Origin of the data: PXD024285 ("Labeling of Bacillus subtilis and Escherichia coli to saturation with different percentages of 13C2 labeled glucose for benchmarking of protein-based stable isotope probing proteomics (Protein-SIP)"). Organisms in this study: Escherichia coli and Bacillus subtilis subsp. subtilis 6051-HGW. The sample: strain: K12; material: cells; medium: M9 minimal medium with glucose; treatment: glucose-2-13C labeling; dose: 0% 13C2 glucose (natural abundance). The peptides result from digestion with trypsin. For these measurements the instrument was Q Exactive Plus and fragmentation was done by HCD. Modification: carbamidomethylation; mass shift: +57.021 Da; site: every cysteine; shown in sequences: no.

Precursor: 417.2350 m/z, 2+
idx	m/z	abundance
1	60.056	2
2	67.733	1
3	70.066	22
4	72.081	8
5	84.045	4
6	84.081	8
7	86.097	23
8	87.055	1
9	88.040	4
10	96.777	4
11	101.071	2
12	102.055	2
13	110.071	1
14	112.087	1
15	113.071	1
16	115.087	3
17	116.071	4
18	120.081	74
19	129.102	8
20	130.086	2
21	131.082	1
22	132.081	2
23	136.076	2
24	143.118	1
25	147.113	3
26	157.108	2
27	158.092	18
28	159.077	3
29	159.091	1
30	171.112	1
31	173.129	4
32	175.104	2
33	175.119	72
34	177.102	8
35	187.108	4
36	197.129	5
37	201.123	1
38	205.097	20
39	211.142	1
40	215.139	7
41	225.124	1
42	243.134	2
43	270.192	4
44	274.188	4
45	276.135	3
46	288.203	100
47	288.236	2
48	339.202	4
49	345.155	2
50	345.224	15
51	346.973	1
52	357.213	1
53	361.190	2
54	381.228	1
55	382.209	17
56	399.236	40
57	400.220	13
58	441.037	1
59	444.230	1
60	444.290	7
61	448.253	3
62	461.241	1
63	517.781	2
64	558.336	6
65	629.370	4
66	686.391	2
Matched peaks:
175.119 y1
274.188 y2
345.224 y3
444.290 y4
558.336 y5
629.370 y6
686.391 y7
205.097 b2
276.135 b3
157.108 y1-H2O
158.092 y1-NH3
177.102 a2
143.118 VA-CO internal
171.112 VA internal
72.081 imm V
87.055 imm N
112.087 imm R-NH3
120.081 imm F
Match: FGANVAVR, probability 0.99
Modifications: none
Error: -0.1 ppm
Source protein: Esterase FrsA (frsA, Q8X7N7)
Observed mass: 832.455 Da